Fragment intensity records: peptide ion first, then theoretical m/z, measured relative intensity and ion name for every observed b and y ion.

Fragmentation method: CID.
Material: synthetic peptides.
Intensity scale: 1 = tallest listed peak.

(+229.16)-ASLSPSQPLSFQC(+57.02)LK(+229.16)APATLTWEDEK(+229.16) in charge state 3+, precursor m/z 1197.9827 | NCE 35
376.276 0.08 [y1] | 388.239 0.09 [b2] | 501.323 0.20 [b3] | 505.318 0.38 [y2]
588.355 0.40 [b4] | 620.345 0.14 [y3] | 685.408 0.01 [b5] | 709.872 0.01 [y10++]
749.388 0.09 [y4] | 772.440 0.08 [b6] | 900.499 0.42 [b7] | 924.019 0.07 [y12++]
935.467 0.14 [y5] | 980.561 0.04 [y13++] | 997.552 0.02 [b8] | 1036.515 0.21 [y6]
1052.087 0.51 [b15++] | 1060.577 0.14 [y14++] | 1087.606 0.53 [b16++] | 1110.636 0.13 [b9]
1124.606 0.05 [y15++] | 1136.132 0.04 [b17++] | 1149.599 0.12 [y7] | 1171.651 0.15 [b18++]
1197.668 0.01 [b10] | 1241.656 0.18 [y17++] | 1250.647 0.13 [y8] | 1278.717 0.06 [b20++]
1298.198 0.04 [y18++] | 1321.684 0.07 [y9] | 1329.240 0.07 [b21++] | 1344.736 0.06 [b11]
1346.725 0.68 [y19++] | 1418.736 1.00 [y10] | 1422.280 0.05 [b22++] | 1472.795 0.14 [b12]
1486.801 0.14 [b23++] | 1489.774 0.42 [y11] | 1502.796 0.84 [y22++] | 1544.315 0.76 [b24++]
1546.312 0.44 [y23++] | 1602.854 0.11 [y24++] | 1608.836 0.19 [b25++] | 1632.825 0.04 [b13]
1646.370 0.20 [y25++] | 1745.909 0.06 [b14] | 1847.031 0.08 [y12] | 1960.116 0.02 [y13]

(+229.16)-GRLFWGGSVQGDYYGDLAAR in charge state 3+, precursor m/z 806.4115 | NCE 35
430.277 0.33 [y4] | 473.777 0.07 [b6++] | 502.287 0.03 [b7++] | 545.803 0.20 [b8++]
556.377 0.03 [b3] | 595.338 0.10 [b9++] | 602.326 0.20 [y6] | 614.783 0.03 [y11++]
659.367 0.33 [b10++] | 687.878 0.90 [b11++] | 703.445 0.07 [b4] | 707.833 0.07 [y13++]
736.344 0.10 [y14++] | 745.391 1.00 [b12++] | 765.389 0.17 [y7] | 826.923 0.13 [b13++]
889.525 0.10 [b5] | 908.454 0.13 [b14++] | 928.452 0.37 [y8] | 931.429 0.03 [y17++]
936.965 0.10 [b15++] | 946.546 0.10 [b6] | 987.971 0.07 [y18++] | 994.479 0.80 [b16++]
1003.568 0.03 [b7] | 1043.479 0.07 [y9] | 1086.539 0.17 [b18++] | 1090.599 0.07 [b8]
1100.501 0.33 [y10] | 1122.058 0.17 [b19++] | 1189.668 0.07 [b9] | 1228.559 0.07 [y11]

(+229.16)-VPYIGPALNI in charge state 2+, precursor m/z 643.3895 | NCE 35
246.145 0.19 [y2] | 329.239 0.36 [b1] | 359.229 0.08 [y3] | 426.291 0.02 [b2]
430.266 0.02 [y4] | 527.319 0.20 [y5] | 584.340 0.69 [y6] | 589.355 0.66 [b3]
697.424 0.41 [y7] | 702.439 1.00 [b4] | 759.460 0.30 [b5] | 927.550 0.28 [b7]
957.540 0.33 [y9] | 1040.634 0.56 [b8]

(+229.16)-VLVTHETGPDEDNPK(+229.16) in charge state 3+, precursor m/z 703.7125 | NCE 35
329.239 0.05 [b1] | 376.276 0.29 [y1] | 390.252 0.19 [b5++] | 442.323 0.07 [b2]
454.774 0.42 [b6++] | 473.328 1.00 [y2] | 505.298 0.43 [b7++] | 522.264 0.22 [y7++]
533.808 0.31 [b8++] | 541.391 0.16 [b3] | 550.775 0.15 [y8++] | 582.335 0.05 [b9++]
587.371 0.58 [y3] | 601.299 0.20 [y9++] | 639.848 0.52 [b10++] | 642.439 0.28 [b4]
665.820 0.12 [y10++] | 734.349 0.04 [y11++] | 761.883 0.58 [b12++] | 779.498 0.21 [b5]
784.873 0.03 [y12++] | 818.904 0.36 [b13++] | 831.441 0.27 [y5] | 834.407 0.01 [y13++]
867.431 0.02 [b14++] | 890.949 0.04 [y14++] | 908.540 0.26 [b6] | 946.468 0.05 [y6]
1009.588 0.13 [b7] | 1043.521 0.27 [y7] | 1066.609 0.11 [b8] | 1100.542 0.23 [y8]
1201.590 0.17 [y9] | 1330.632 0.02 [y10]

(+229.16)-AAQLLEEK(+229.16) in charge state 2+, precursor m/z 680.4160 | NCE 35
301.207 0.33 [b1] | 372.244 0.38 [b2] | 376.276 1.00 [y1] | 430.768 0.43 [y5++]
500.303 0.67 [b3] | 505.318 0.60 [y2] | 613.387 0.74 [b4] | 634.361 0.67 [y3]
726.471 0.48 [b5] | 747.445 0.88 [y4] | 855.514 0.67 [b6] | 860.529 0.67 [y5]
984.556 0.81 [b7] | 988.588 0.31 [y6] | 1059.625 0.57 [y7]

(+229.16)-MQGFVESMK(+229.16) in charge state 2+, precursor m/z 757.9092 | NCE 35
361.211 0.41 [b1] | 362.199 0.07 [y4++] | 376.276 0.59 [y1] | 489.269 0.45 [b2]
507.316 0.19 [y2] | 513.778 0.01 [y7++] | 546.291 0.30 [b3] | 577.807 0.02 [y8++]
594.348 1.00 [y3] | 693.359 0.56 [b4] | 723.391 0.58 [y4] | 792.428 0.43 [b5]
822.459 0.48 [y5] | 921.470 0.69 [b6] | 969.528 0.20 [y6] | 1008.502 0.23 [b7]
1026.549 0.67 [y7] | 1139.543 0.22 [b8] | 1154.608 0.36 [y8]

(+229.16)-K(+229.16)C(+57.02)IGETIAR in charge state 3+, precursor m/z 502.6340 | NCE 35
175.119 0.18 [y1] | 230.648 0.13 [y4++] | 246.156 0.03 [y2] | 294.218 0.09 [b1++]
295.169 0.02 [y5++] | 359.240 0.04 [y3] | 374.233 0.26 [b2++] | 430.775 0.16 [b3++]
459.286 0.15 [b4++] | 460.288 0.42 [y4] | 523.807 0.42 [b5++] | 574.331 1.00 [b6++]
587.428 0.04 [b1] | 589.330 0.04 [y5] | 630.873 0.73 [b7++] | 646.352 0.27 [y6]
666.391 0.76 [b8++] | 759.436 0.07 [y7] | 919.467 0.09 [y8] | 1147.655 0.01 [b6]

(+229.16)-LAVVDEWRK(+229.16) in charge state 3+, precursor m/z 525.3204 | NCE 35
343.254 0.06 [b1] | 359.732 1.00 [y3++] | 376.276 0.13 [y1] | 414.291 0.05 [b2]
424.253 0.66 [y4++] | 481.766 0.01 [y5++] | 513.360 0.09 [b3] | 580.835 0.03 [y7++]
599.843 0.04 [b8++] | 612.428 0.06 [b4] | 616.353 0.07 [y8++] | 727.455 0.47 [b5]
856.498 0.24 [b6]